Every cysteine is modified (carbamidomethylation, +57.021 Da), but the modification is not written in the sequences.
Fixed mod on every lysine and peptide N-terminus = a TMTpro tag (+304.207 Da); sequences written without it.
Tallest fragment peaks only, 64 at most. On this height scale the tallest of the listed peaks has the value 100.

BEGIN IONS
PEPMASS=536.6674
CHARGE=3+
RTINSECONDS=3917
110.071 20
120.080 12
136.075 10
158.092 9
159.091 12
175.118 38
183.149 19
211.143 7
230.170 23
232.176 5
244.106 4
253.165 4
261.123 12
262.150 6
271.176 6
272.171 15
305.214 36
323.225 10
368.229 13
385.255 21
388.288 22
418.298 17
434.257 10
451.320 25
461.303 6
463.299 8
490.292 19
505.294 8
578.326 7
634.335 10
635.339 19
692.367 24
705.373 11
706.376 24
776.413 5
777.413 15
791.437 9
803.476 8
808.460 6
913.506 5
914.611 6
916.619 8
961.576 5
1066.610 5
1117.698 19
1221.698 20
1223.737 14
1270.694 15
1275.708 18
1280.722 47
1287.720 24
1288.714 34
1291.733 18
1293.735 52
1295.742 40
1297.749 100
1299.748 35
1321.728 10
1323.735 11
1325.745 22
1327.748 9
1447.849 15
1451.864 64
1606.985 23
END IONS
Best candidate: WSNVKPIR, probability 99%
Elemental formula: C62[13C]14H124N16[15N]4O17
Calculated mass: 1606.9804 Da
Intensity explained: 19%
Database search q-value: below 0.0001
Peak annotations:
175.118,y1
385.255,y3
916.619,y5
1117.698,y7
578.326,b2
692.367,b3
791.437,b4
1223.737,b5
158.092,y1-17
271.176,y2-17
368.229,y3-17
463.299,a1
159.091,W immonium
305.214,tag ion

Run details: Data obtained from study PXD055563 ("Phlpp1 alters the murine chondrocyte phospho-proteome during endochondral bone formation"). The biological source of the sample is Mus musculus. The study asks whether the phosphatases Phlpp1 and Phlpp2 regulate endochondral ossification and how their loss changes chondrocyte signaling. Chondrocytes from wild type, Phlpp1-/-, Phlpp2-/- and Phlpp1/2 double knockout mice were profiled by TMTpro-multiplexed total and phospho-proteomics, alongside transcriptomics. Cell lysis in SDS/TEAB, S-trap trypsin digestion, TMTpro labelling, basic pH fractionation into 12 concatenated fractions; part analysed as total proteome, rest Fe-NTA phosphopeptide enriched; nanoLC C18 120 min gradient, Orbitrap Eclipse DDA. Sample details: material: chondrocytes; extract: total protein (unenriched); fraction: 09. Proteins were subjected to digestion with trypsin.